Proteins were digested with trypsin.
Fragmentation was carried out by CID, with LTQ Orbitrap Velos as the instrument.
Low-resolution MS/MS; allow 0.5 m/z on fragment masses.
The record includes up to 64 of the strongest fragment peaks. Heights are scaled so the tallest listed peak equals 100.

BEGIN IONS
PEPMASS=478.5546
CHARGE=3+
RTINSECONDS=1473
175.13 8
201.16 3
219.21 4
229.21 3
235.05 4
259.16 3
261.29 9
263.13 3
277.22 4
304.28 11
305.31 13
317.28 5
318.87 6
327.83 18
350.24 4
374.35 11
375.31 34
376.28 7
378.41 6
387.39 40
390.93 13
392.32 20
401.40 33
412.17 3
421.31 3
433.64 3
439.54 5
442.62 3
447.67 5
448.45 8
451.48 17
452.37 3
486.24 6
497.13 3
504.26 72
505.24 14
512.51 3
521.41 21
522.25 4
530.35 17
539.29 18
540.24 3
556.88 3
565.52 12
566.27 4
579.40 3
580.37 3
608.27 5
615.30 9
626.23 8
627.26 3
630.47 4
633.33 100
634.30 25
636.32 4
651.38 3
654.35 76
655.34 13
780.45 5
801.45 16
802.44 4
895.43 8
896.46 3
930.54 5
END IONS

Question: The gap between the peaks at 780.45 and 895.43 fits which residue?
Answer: Subtraction gives 114.98, which matches the residue mass of aspartate (D) (115.03).

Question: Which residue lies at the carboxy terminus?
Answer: Arginine, symbol R.

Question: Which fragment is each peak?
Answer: 175.13 (y1), 304.28 (y2), 375.31 (y3), 504.26 (y4), 633.33 (y5), 317.28 (y5++), 780.45 (y6), 390.93 (y6++), 895.43 (y7), 448.45 (y7++), 392.32 (b1), 539.29 (b2), 654.35 (b3), 327.83 (b3++), 801.45 (b4), 401.40 (b4++), 930.54 (b5), 530.35 (b6++), 630.47 (b8++), 486.24 (y4-H2O), 615.30 (y5-H2O), 636.32 (b3-H2O), 521.41 (b6-H2O++ or b2-H2O), 376.28 (y3 M+1), 505.24 (y4 M+1), 540.24 (b2 M+1), 634.30 (y5 M+1), 655.34 (b3 M+1), 802.44 (b4 M+1), 896.46 (y7 M+1)

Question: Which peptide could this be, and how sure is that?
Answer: (+304.21)-SM(+15.99)DFEEAER - 99%

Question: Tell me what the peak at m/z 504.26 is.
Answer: That's y4 at m/z 504.26, in other words the last 4 residues (EAER), charge 1+.

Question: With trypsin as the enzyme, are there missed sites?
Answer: Count: 0.